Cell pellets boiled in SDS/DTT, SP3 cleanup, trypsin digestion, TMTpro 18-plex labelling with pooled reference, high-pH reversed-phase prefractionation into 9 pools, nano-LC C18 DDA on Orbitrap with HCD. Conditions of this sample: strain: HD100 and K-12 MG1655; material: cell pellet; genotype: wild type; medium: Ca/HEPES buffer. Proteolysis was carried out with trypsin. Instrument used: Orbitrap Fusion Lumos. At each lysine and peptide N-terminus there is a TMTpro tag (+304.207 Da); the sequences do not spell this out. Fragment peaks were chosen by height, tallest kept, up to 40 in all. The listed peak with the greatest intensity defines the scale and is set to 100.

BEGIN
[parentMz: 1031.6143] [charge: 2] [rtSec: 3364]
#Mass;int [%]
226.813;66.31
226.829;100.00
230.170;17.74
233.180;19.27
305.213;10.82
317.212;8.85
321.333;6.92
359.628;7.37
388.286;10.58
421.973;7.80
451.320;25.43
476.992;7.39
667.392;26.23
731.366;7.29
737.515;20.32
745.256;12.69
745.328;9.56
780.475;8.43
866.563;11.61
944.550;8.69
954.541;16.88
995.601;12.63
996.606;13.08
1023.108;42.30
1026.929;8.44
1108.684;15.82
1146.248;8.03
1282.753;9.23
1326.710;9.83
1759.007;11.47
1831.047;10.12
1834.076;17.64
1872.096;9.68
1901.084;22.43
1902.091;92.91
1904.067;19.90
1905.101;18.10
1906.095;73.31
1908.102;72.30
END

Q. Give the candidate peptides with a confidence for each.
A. KEELSSISEK
Certainty: 99%

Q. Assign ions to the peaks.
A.
1023.108	precursor-NH3++
667.392	y3
451.320	y1
737.515	b1
954.541	y6
1108.684	b4
996.606	b3 iso1
995.601	b3
866.563	b2
305.213	cleaved tag
1282.753	b6
780.475	y4

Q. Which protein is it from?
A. Glycine--tRNA ligase (glyQS, Q6MNT9), residues 359 to 368.

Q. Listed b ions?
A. b1, b2, b3, b4 and b6.

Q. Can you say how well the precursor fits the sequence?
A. The m/z should be 1031.6142 in theory, so the error is +0.1 ppm.